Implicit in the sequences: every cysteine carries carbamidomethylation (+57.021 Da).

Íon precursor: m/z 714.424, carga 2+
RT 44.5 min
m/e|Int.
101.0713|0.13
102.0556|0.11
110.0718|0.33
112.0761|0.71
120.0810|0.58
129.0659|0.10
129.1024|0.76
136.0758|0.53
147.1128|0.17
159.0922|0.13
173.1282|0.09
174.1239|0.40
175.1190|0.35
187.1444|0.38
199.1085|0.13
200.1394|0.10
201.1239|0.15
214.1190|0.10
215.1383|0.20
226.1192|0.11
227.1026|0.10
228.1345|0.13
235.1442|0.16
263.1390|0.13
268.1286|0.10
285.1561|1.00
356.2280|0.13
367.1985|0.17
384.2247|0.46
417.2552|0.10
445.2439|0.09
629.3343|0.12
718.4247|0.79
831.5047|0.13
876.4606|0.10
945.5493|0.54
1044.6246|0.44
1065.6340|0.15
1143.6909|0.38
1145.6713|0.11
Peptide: K(fo)QVVNIPSFIVR
Chance of being right: 0.65
Other contenders: something unlisted [0.35]
Measured neutral mass: 1426.833 Da
Annotation: 175.1190 y1, 718.4247 y6, 831.5047 y7, 945.5493 y8, 1044.6246 y9, 1143.6909 y10, 285.1561 b2, 384.2247 b3, 268.1286 b2-NH3, 367.1985 b3-NH3, 129.1024 a1, 356.2280 a3, 200.1394 internal QV-CO, 214.1190 internal VN, 228.1345 internal QV, 445.2439 internal IPSF, 101.0713 immonium Q, 120.0810 immonium F

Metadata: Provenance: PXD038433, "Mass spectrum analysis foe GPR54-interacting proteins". The sample derives from Mus musculus. Experimental condition: strain: RAW264.7; material: macrophage cell line whole-cell lysate; time: 20 minutes; extract: anti-Gpr54 immunoprecipitation, on-bead tryptic digest. Proteolysis: trypsin. Fragmentation: HCD; instrument: Q Exactive.